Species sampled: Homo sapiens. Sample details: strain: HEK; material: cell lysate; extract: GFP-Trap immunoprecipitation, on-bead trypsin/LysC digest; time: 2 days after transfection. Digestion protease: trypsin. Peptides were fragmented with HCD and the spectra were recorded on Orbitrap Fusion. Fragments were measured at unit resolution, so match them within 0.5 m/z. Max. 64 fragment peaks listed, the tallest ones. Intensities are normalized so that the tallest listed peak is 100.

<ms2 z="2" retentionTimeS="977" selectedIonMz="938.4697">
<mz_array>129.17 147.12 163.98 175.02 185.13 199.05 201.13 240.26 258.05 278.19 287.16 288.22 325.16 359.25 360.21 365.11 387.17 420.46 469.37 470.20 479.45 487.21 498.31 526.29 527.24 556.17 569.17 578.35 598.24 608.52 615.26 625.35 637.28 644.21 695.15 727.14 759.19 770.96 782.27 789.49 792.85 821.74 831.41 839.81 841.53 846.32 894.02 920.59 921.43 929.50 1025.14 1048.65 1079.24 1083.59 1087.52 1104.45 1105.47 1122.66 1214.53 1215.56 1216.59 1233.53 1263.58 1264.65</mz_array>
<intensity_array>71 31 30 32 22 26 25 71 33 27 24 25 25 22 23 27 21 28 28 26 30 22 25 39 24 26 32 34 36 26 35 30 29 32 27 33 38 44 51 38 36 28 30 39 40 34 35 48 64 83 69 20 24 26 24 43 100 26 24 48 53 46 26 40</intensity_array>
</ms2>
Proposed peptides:
- GTVTGQVQGPEDKVNSMK with an M+1 precursor	0.90
Backbone bonds with an ion: 7 of 17
Precursor neutral mass: 1874.925 Da (M+1 peak)
Order not fixed by the main ion series: G1-V3, G5-Q8, G9-K13, V14-N15
Peak labels: 147.12 y1 +K, 278.19 y2 +M, 365.11 y3 +S, 578.35 y5 +VN, 1104.45 y10, 759.19 y14(2+), 258.05 b3 +GTV, 359.25 b4 +T, 1087.52 y10-NH3, 1214.53 y11-H2O, 526.29 b6-H2O, 625.35 b7-H2O